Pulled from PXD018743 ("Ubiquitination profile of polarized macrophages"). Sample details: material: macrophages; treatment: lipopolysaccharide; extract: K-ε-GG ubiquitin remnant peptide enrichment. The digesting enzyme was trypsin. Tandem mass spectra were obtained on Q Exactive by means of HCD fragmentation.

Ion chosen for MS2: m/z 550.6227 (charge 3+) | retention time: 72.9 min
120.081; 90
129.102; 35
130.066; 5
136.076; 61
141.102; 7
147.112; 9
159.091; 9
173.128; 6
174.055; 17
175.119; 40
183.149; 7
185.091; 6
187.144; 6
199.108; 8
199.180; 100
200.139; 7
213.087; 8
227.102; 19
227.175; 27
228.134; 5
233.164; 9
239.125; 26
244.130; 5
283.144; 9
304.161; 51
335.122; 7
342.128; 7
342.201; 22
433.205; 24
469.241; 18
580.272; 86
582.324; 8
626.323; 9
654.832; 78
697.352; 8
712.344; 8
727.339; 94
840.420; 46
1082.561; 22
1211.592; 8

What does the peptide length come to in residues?
Its length is 12 residues.

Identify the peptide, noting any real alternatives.
ILDPEK[+114.0429]LFFEER
How sure: firm, 99%
Alternatives: none found

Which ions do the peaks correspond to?
imm(F): 120.08
y1: 175.12
internal DP-28: 185.09
internal PE-28: 199.11
a2: 199.18
internal DP: 213.09
internal PE: 227.10
b2: 227.18
y2: 304.16
internal DPE: 342.13
b3: 342.20
y3: 433.21
internal PEK[+114.0429]: 469.24
y4: 580.27
internal PEK[+114.0429]L: 582.32
y9^2+: 654.83
y10^2+: 712.34
y5: 727.34
y6: 840.42
y7: 1082.56
y8: 1211.59

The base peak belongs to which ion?
m/z 199.180 is identified as a2, representing the first 2 residues (IL), charge 1+, minus CO.

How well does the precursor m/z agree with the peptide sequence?
The expected m/z is 550.6226, making the error +0.1 ppm.

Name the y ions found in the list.
y1, y2, y3, y4, y5, y6, y7, y8, y9 and y10.

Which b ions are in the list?
b2 and b3.